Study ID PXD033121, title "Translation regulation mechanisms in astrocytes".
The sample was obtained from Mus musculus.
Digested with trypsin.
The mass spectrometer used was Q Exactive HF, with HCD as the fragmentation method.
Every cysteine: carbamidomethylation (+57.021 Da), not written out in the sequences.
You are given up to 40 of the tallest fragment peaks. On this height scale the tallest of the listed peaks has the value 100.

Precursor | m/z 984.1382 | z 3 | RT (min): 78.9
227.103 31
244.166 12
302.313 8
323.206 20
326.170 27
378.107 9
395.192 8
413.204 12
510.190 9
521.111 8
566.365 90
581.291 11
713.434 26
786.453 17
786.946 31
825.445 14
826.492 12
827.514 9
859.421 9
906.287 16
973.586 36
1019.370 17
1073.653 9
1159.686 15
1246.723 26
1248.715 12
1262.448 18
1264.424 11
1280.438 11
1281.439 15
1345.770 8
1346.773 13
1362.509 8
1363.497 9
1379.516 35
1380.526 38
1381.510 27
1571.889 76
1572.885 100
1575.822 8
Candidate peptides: {"(+27.99)-DCGCKPCICTVPEVSSVFIFPPKPK": "75%"}
Precursor neutral mass: 2949.393 Da
What each peak is:
| m/z | ion |
|---|---|
| 227.103 | PE internal |
| 244.166 | y2 |
| 323.206 | PPK internal |
| 326.170 | VPE internal |
| 413.204 | PEVS internal |
| 510.190 | b8^2+ |
| 521.111 | b4 |
| 566.365 | y5 |
| 713.434 | y6 |
| 786.453 | y14^2+ |
| 906.287 | b7 |
| 973.586 | y8 |
| 1019.370 | b8 |
| 1159.686 | y10 |
| 1246.723 | y11 |
| 1262.448 | b10-H2O |
| 1280.438 | b10 |
| 1281.439 | b10 isotope |
| 1345.770 | y12 |
| 1346.773 | y12 isotope |
| 1362.509 | b11-NH3 |
| 1379.516 | b11 |
| 1380.526 | b11 isotope |
| 1571.889 | y14 |
| 1572.885 | y14 isotope |